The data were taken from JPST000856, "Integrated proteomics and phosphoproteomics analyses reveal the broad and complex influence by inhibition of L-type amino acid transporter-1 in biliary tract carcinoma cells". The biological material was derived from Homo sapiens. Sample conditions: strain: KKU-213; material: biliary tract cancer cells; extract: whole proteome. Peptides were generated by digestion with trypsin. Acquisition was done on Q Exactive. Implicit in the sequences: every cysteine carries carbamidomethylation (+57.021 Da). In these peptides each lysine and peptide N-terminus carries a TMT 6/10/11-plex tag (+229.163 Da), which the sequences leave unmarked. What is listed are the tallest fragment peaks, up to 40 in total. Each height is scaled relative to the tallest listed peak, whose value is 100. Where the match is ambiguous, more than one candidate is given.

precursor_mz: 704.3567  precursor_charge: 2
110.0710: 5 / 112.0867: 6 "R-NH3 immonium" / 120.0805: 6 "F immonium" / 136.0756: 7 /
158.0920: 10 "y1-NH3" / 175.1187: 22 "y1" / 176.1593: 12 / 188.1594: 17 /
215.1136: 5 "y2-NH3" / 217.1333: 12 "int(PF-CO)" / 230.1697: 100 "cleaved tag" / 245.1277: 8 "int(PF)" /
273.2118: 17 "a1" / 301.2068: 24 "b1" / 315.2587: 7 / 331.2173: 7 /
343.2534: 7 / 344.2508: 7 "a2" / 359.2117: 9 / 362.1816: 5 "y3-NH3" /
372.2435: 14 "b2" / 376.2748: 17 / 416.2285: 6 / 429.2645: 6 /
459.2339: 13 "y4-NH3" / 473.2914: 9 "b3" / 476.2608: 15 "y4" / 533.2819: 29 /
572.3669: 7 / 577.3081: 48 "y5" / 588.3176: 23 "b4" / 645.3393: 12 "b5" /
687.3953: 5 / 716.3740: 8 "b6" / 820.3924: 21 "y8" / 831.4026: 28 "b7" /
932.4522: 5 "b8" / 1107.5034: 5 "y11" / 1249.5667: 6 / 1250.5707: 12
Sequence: AATDGADTPFGR 0.99
Elemental formula: C57[13C]4H95N16[15N]O21; Precursor error: -0.3 ppm; Explained intensity: 73%; Backbone bonds with an ion: 9 of 11; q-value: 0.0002; Source protein: RelA-associated inhibitor (PPP1R13L, Q8WUF5); Location: 88-99; Organism: Homo sapiens; Order taken from the database: P9-G11